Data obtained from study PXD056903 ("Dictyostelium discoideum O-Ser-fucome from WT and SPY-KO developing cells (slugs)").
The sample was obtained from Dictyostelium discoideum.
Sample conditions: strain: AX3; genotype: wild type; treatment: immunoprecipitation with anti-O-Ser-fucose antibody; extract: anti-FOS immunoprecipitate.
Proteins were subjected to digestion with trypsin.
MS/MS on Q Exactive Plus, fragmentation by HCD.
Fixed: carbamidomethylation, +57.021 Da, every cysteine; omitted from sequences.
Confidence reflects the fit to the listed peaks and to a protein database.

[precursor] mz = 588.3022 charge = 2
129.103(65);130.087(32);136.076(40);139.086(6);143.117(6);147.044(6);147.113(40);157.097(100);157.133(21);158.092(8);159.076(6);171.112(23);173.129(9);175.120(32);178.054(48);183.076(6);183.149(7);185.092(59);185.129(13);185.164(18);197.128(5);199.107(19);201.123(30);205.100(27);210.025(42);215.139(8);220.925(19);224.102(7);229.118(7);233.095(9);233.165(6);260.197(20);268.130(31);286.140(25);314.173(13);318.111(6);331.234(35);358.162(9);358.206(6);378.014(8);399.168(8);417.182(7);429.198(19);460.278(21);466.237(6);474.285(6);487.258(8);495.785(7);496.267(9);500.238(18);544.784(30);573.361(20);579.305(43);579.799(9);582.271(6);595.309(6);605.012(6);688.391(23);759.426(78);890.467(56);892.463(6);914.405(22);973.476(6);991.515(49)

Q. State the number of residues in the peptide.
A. Residue count: 11.

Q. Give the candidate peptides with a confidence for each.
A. SPTMADIEALK, very high, 99%

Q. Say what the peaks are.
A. 129.103: y1-H2O, 130.087: y1-NH3, 147.113: y1, 157.097: a2, 157.133: int AL-CO, 171.112: int PT-CO, 185.092: b2, 185.129: int AL, 199.107: int PT, 201.123: int DI-CO, 205.100: int TM-CO, 229.118: int DI, 233.095: int TM, 260.197: y2, 268.130: b3-H2O, 286.140: b3, 314.173: int IEA, 318.111: int MAD, 331.234: y3, 358.162: int DIE, 399.168: b4-H2O, 417.182: b4, 429.198: int ADIE, 460.278: y4, 487.258: y9-H2O^2+, 544.784: y10^2+, 573.361: y5, 688.391: y6, 759.426: y7, 890.467: y8, 991.515: y9

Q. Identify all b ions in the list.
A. b2, b3 and b4.